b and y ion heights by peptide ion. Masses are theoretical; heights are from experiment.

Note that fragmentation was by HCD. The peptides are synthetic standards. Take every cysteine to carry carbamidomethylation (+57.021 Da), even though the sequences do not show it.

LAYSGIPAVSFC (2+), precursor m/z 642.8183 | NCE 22
(179.048, 32) y1
(185.128, 1) b2
(326.117, 15) y2
(348.192, 2) b3
(413.149, 20) y3
(435.224, 2) b4
(492.245, 14) b5
(512.217, 4) y4
(583.254, 2) y5
(605.329, 43) b6
(680.307, 100) y6
(702.382, 2) b7
(773.419, 3) b8
(793.391, 1) y7
(850.413, 1) y8
(872.488, 11) b9
(937.445, 1) y9
(959.520, 5) b10
(1100.508, 1) y10
(1106.588, 2) b11

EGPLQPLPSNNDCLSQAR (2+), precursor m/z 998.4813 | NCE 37
(175.119, 8) y1
(187.071, 7) b2
(246.156, 3) y2
(284.124, 16) b3
(374.215, 5) y3
(397.208, 6) b4
(461.247, 9) y4
(525.267, 3) b5
(574.331, 4) y5
(631.283, 8) y11 2+
(734.361, 40) y6
(849.388, 6) y7
(963.431, 5) y8
(1077.474, 6) y9
(1164.506, 9) y10
(1261.559, 68) y11
(1374.643, 8) y12
(1471.696, 100) y13
(1599.754, 1) y14
(1712.839, 1) y15

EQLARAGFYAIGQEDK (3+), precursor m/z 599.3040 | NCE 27
(147.113, 20) y1
(258.108, 10) b2
(262.140, 9) y2
(345.177, 7) y6 2+
(371.193, 2) b3
(380.695, 2) y7 2+
(391.182, 4) y3
(437.233, 2) b8 2+
(462.227, 7) y8 2+
(518.764, 5) b9 2+
(519.241, 6) y4
(554.283, 5) b10 2+
(576.262, 100) y5
(677.841, 9) y12 2+
(689.346, 60) y6
(713.360, 36) y13 2+
(726.389, 3) b7
(760.384, 51) y7
(769.902, 79) y14 2+
(825.400, 4) b15 2+
(833.931, 4) y15 2+
(873.458, 10) b8
(923.447, 13) y8
(1036.521, 4) b9
(1107.558, 9) b10

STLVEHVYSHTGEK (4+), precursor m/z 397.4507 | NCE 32
(147.113, 59) y1
(189.087, 36) b2
(276.155, 5) y2
(286.145, 15) y5 2+
(329.661, 4) y6 2+
(333.177, 41) y3
(353.174, 15) y9 3+
(396.188, 6) y10 3+
(411.193, 16) y7 2+
(429.211, 17) y11 3+
(434.225, 57) y4
(460.727, 10) y8 2+
(465.240, 5) b8 2+
(466.905, 9) y12 3+
(529.257, 87) y9 2+
(571.283, 30) y5
(593.778, 22) y10 2+
(643.312, 30) y11 2+
(658.315, 44) y6
(821.379, 100) y7
(920.447, 62) y8
(1057.506, 4) y9

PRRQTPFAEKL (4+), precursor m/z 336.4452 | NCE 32
(132.102, 12) y1
(205.635, 3) b3 2+
(213.794, 2) b5 3+
(254.161, 3) b2
(260.197, 26) y2
(269.664, 13) b4 2+
(320.188, 100) b5 2+
(368.714, 4) b6 2+
(389.239, 9) y3
(442.248, 12) b7 2+
(460.277, 16) y4

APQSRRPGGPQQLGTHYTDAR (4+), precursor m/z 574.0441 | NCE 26
(169.097, 1) b2
(175.119, 1) y1
(246.156, 58) y2
(313.151, 1) y5 2+
(348.699, 2) b6 2+
(361.183, 1) y3
(378.204, 1) b11 3+
(381.680, 7) y6 2+
(420.890, 1) b12 3+
(425.736, 1) b8 2+
(432.204, 2) y7 2+
(454.246, 1) b9 2+
(460.715, 1) y8 2+
(462.231, 7) y4
(477.592, 1) b14 3+
(511.274, 1) b15 3+
(517.257, 1) y9 2+
(533.262, 1) y15 3+
(556.961, 14) b16 3+
(566.802, 3) b11 2+
(611.315, 7) b17 3+
(625.294, 13) y5
(630.831, 6) b12 2+
(644.998, 2) b18 3+
(683.340, 100) b19 3+
(687.373, 3) b13 2+
(707.019, 1) b20 3+
(715.884, 5) b14 2+
(722.352, 1) y13 2+
(762.353, 3) y6
(766.408, 11) b15 2+
(799.390, 1) y15 2+
(834.938, 4) b16 2+
(863.401, 1) y7
(920.422, 1) y8
(1033.506, 1) y9

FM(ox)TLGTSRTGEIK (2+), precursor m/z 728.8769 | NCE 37
(147.113, 27) y1
(260.197, 25) y2
(295.111, 39) b2
(396.159, 22) b3
(547.309, 4) y5
(581.825, 10) y11 2+
(790.442, 6) y7
(891.489, 14) y8
(948.511, 100) y9
(1061.595, 41) y10
(1162.643, 78) y11
(1197.557, 12) b11

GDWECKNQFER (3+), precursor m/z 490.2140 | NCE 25
(173.056, 21) b2
(175.119, 13) y1
(226.119, 2) y3 2+
(290.148, 2) y4 2+
(304.162, 13) y2
(347.169, 2) y5 2+
(359.135, 9) b3
(411.217, 12) y6 2+
(445.677, 4) b7 2+
(451.230, 39) y3
(488.178, 5) b4
(491.232, 100) y7 2+
(509.706, 4) b8 2+
(555.753, 75) y8 2+
(579.289, 12) y4
(583.240, 1) b9 2+
(648.208, 2) b5
(648.793, 92) y9 2+
(693.331, 17) y5
(706.307, 1) y10 2+
(776.303, 1) b6
(821.426, 3) y6
(890.346, 3) b7
(981.457, 3) y7
(1018.405, 1) b8
(1110.500, 1) y8

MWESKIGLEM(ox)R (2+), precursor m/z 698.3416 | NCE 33
(175.119, 17) y1
(318.127, 100) b2
(322.154, 17) y2
(431.744, 4) y7 2+
(447.170, 40) b3
(451.197, 8) y3
(475.260, 15) y8 2+
(534.202, 13) b4
(539.782, 16) y9 2+
(564.281, 9) y4
(621.302, 83) y5
(632.821, 26) y10 2+
(662.297, 8) b5
(734.387, 60) y6
(775.381, 24) b6
(832.402, 5) b7
(862.482, 19) y7
(945.486, 2) b8
(949.514, 46) y8
(1074.529, 3) b9
(1078.556, 43) y9
(1264.635, 3) y10

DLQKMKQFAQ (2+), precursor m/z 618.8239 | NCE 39
(147.076, 100) y1
(218.114, 35) y2
(229.118, 35) b2
(357.177, 15) b3
(365.182, 6) y3
(436.737, 3) b7 2+
(485.272, 5) b4
(493.241, 3) y4
(616.312, 17) b5
(621.336, 13) y5
(744.407, 7) b6
(752.376, 10) y6
(872.466, 5) b7
(880.471, 15) y7

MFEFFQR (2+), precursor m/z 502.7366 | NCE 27
(175.119, 8) y1
(279.116, 25) b2
(303.178, 5) y2
(408.159, 9) b3
(437.216, 4) y6 2+
(450.246, 16) y3
(555.227, 1) b4
(597.314, 42) y4
(726.357, 100) y5
(873.425, 47) y6